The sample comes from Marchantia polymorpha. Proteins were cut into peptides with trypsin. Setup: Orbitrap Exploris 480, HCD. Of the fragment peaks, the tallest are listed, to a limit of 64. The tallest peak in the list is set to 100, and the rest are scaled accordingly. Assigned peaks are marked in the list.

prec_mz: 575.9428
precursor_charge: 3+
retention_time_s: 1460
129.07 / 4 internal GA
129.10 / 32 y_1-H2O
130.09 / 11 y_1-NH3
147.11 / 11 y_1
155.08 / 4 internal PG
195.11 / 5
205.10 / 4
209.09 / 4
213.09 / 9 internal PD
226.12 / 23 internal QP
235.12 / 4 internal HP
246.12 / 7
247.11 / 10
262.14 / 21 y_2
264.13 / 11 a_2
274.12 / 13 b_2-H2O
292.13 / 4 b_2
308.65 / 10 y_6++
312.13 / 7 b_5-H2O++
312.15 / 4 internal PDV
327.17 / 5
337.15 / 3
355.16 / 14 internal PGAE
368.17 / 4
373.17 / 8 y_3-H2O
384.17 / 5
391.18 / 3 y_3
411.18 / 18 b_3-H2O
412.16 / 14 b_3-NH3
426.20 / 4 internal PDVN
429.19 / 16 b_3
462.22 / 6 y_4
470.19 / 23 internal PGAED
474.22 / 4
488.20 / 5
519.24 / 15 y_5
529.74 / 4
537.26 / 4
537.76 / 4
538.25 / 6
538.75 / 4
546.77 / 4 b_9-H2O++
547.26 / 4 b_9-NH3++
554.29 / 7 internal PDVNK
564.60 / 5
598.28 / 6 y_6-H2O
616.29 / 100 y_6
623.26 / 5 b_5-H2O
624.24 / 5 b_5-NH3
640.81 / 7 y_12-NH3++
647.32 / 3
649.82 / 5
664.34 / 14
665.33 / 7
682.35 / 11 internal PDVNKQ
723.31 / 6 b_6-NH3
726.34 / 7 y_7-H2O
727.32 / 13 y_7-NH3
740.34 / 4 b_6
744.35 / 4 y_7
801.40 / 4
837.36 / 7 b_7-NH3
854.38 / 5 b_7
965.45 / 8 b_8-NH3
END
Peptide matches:
1. QYHPDVNKQPGAEDK (very high, 99%)
Theoretical neutral mass: 1724.8118 Da
Mass error: -3.0 ppm
Backbone bonds with an ion: 11 of 14
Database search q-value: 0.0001
Source protein: J domain-containing protein (AXG93_3825s1200, A0A176W839)
Species: Marchantia polymorpha
Precursor neutral mass: 1724.807 Da
Order not fixed by the main ion series: Q1-Y2, P4-V6